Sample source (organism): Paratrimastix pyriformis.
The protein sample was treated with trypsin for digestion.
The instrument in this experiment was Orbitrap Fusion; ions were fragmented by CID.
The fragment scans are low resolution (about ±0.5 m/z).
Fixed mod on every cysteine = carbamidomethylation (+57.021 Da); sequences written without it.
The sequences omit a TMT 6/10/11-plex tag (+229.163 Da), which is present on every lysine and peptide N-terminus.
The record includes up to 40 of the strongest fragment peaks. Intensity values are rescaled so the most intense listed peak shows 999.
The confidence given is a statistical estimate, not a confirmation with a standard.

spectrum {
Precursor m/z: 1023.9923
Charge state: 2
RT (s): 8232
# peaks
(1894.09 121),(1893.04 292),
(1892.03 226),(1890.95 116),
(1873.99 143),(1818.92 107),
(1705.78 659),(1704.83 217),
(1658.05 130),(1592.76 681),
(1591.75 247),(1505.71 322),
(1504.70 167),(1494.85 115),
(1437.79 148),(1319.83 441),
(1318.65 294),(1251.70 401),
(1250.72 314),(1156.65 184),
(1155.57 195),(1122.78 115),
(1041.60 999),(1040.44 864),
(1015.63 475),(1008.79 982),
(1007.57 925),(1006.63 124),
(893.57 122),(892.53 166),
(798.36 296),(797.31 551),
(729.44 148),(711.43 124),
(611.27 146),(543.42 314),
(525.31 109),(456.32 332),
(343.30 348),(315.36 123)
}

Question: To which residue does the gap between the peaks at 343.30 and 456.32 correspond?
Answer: Peak-to-peak difference 113.02; matches leucine or isoleucine (L/I), residue mass 113.08.

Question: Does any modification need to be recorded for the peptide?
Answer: No, none to report.

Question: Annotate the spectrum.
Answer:
ion	m/z
a1	315.36
b1	343.30
b2	456.32
b3-H2O	525.31
b3	543.42
y5	611.27
b4-H2O	711.43
b4	729.44
y6	797.31
y6 isotope	798.36
b5	892.53
b5 isotope	893.57
b6	1007.57
y8	1040.44
y9	1155.57
b8	1250.72
y10	1318.65
y11	1504.70
y12	1591.75
y13	1704.83

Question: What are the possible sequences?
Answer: ILSWYDNEWGYSER
Conf.: 99%

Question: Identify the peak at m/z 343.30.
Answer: At m/z 343.30 the ion is b1, which denotes the first residue (I), charge 1+.